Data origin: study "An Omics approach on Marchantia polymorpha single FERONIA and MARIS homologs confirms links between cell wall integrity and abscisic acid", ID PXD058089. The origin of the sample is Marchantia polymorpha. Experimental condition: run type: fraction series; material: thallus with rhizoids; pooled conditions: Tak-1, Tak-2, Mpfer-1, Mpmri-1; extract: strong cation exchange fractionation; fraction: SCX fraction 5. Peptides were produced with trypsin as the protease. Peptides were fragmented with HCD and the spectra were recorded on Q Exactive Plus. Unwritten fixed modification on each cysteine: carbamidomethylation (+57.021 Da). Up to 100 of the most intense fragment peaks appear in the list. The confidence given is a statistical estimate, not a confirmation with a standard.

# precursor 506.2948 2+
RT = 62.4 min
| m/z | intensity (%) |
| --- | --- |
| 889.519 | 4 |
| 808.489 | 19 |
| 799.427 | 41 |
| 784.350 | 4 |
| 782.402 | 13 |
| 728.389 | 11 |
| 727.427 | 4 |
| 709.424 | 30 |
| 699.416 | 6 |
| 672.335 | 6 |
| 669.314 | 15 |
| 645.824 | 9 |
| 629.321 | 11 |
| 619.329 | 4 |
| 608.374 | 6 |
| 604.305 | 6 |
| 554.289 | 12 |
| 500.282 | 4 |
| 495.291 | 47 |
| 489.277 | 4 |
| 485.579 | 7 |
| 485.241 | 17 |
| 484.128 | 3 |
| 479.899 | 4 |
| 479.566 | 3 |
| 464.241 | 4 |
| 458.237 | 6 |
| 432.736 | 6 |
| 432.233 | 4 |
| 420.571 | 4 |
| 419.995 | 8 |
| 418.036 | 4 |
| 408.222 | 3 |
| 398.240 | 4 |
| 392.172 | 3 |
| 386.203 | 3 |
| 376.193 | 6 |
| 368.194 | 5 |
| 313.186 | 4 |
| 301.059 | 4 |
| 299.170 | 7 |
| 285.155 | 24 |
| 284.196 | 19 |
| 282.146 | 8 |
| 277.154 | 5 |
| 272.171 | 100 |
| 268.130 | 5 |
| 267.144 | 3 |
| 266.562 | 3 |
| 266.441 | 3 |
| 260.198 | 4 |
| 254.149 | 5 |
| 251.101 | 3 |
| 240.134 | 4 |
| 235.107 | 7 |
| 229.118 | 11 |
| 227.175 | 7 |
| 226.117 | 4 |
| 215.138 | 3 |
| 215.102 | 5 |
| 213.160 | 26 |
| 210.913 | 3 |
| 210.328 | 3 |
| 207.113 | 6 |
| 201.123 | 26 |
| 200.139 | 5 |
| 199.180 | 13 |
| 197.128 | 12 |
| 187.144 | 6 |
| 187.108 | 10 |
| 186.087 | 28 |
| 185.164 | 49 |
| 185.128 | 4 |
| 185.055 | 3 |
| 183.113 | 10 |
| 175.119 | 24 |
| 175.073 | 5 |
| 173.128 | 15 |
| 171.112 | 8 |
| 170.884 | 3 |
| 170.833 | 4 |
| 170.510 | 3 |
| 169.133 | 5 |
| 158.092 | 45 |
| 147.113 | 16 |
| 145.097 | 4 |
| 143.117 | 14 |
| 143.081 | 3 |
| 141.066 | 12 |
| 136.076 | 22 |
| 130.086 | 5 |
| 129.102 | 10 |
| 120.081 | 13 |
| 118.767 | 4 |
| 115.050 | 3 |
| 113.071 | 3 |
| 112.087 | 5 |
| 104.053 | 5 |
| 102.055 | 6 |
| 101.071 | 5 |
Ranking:
1) VIAVELDPR - 98%
Mods: none
Mass error: -1.0 ppm
Share of listed intensity explained: 34%
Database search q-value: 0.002
Residues the ladder does not order: V1-I2, L6-D7
Fragment annotation:
y1 175.119
y2 272.171
y4 500.282
y5 629.321
y6 728.389
y7 799.427
b2 213.160
b3 284.196
y1-17 158.092
y7-17 782.402
a2 185.164
imm E 102.055
imm R-17 112.087